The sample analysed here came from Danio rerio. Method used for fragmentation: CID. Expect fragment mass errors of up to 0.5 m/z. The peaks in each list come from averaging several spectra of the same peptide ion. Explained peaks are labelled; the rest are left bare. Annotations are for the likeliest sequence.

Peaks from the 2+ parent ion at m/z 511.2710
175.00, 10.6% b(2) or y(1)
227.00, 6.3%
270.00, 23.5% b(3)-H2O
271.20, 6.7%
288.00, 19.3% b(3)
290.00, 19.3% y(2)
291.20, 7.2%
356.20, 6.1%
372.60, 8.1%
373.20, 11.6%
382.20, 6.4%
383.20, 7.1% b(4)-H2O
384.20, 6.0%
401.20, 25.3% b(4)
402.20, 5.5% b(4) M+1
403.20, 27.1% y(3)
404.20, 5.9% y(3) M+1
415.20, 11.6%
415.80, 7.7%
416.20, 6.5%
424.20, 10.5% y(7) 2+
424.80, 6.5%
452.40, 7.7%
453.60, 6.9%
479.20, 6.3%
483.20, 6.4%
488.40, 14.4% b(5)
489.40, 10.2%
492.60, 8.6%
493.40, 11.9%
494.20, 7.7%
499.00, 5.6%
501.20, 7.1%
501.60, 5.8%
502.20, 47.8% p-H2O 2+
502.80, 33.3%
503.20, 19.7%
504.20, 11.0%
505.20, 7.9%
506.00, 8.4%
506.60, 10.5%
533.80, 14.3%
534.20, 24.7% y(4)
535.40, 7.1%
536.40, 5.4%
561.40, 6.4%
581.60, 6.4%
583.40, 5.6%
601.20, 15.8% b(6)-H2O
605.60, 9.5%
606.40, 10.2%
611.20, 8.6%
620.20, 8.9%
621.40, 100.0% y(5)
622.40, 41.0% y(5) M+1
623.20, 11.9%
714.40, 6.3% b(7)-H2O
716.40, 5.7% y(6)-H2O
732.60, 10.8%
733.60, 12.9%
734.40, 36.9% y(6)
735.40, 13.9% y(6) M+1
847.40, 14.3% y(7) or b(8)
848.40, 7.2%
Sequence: SSLLSMLDR (prob. 99%)
Modified residues: none
Chemical formula: C42H76N12O15S
Calculated mass: 1020.5274 Da
Intensity explained: 55%
Order taken from the database: D8-R9